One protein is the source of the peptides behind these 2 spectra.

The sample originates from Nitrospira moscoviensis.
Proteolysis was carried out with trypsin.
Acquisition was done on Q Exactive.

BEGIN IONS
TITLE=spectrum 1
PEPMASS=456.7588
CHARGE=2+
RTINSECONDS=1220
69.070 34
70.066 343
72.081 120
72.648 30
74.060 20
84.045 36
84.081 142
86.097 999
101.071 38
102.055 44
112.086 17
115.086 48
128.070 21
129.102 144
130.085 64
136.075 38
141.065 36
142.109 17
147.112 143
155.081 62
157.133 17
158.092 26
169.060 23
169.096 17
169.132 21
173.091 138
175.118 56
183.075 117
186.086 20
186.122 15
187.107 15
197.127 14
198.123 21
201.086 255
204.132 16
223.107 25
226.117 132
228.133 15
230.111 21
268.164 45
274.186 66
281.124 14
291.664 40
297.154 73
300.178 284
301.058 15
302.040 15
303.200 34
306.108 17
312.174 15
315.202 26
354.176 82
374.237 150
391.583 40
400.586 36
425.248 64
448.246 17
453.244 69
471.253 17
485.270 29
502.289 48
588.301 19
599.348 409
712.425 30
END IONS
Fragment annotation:
147.11: y1 +K
303.20: y3 +GV
374.24: y4 +A
599.35: y6 +PQ
300.18: y6^2+
712.43: y7 +I
201.09: b2 +EA
129.10: y1-18
130.09: y1-17
485.27: y5-17
291.66: y6-17^2+
183.08: b2-18
102.06: a1
173.09: a2
448.25: p-17^2+
198.12: internal-PQ-28
226.12: internal-PQ
228.13: internal-AGV
297.15: internal-PQA
354.18: internal-PQAG
453.24: internal-PQAGV
70.07: imm P
72.08: imm V
84.05: imm E-18
84.08: imm K-17
86.10: imm L/I
101.07: imm Q
Interpretation: EAIPQAGVK
Confidence: almost certain, 98%

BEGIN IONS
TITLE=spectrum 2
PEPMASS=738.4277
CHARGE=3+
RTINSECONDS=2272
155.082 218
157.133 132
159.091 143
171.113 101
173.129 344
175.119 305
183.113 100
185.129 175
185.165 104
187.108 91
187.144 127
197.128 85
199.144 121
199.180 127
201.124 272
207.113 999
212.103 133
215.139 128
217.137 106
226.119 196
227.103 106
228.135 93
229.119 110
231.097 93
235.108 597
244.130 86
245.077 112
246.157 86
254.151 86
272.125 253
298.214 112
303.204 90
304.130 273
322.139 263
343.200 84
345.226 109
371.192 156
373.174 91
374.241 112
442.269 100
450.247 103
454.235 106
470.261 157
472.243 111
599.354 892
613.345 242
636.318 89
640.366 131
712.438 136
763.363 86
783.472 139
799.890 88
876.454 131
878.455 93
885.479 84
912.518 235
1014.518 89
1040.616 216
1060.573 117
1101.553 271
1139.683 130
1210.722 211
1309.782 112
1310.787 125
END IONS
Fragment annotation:
303.20: y3 +GVK
374.24: y4 +A
599.35: y6 +PQ
712.44: y7 +I
783.47: y8 +A
912.52: y9 +E
1040.62: y10 +K
1139.68: y11 +V
1210.72: y12 +A
1309.78: y13 +V
235.11: b2 +YA
322.14: b3 +S
304.13: b3-18
207.11: a2
228.14: internal-AGV
272.13: internal-GDV
298.21: internal-VVV
371.19: internal-GDVV
373.17: internal-SLGD
442.27: internal-KEAI
1310.79: y13 isotope
Interpretation: YASLGDVVVVAVKEAIPQAGVK
Confidence: almost certain, 99%
Apparently also in the isolation window: YKDLQDIIAILGMDELSEDDKTVVAR, 4+, precursor 738.39. Ions: y1 175.12, y2 246.16, y3 345.23, b6 763.36, b7 876.45, b9 1060.57

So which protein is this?
Large ribosomal subunit protein uL14 (rplN, A0A0K2G9V3).

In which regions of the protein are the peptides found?
YASLGDVVVVAVKEAIPQAGVK (32-53), EAIPQAGVK (45-53).

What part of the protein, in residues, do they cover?
22 of its 122 residues (18%).